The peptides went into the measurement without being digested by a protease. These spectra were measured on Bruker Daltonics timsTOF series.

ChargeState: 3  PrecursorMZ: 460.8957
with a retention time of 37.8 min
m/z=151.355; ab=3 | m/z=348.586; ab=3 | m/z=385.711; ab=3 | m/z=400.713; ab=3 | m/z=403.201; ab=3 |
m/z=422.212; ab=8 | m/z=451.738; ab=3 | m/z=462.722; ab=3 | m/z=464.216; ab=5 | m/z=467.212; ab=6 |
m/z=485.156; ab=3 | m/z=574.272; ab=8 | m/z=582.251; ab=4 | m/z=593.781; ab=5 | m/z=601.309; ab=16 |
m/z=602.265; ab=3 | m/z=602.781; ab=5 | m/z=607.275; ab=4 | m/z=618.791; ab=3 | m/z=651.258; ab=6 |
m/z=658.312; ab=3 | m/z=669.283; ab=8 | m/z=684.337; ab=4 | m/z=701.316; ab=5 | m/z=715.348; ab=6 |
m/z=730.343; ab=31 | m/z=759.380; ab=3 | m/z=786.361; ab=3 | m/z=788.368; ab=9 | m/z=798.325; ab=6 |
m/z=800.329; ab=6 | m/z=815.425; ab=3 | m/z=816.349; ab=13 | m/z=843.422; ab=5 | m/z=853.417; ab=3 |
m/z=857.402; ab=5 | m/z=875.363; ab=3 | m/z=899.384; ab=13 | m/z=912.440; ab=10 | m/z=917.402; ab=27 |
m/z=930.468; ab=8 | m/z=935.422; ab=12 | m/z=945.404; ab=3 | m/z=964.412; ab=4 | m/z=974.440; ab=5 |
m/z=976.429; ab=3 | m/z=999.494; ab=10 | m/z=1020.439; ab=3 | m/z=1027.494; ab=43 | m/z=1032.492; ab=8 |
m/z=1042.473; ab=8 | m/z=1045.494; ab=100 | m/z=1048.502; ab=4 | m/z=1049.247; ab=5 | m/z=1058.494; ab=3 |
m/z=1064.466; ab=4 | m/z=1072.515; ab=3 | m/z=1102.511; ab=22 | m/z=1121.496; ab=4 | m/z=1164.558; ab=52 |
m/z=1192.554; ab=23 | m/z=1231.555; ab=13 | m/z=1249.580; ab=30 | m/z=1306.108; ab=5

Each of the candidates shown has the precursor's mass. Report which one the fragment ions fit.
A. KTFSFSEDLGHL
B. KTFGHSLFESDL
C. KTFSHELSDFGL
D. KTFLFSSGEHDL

C, KTFSHELSDFGL. The b and y ions that match come to 2 for A, 2 for B, 9 for C and 1 for D.

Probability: 99%
Peak labels:
y8: 917.402
b5: 601.309
b6: 730.343
b7: 843.422
b7²⁺: 422.212
b8: 930.468
b9: 1045.494
b10: 1192.554
b11: 1249.580
y8-H2O: 899.384
b8-H2O: 912.440
b9-H2O: 1027.494
b11-H2O: 1231.555
a7: 815.425
a10: 1164.558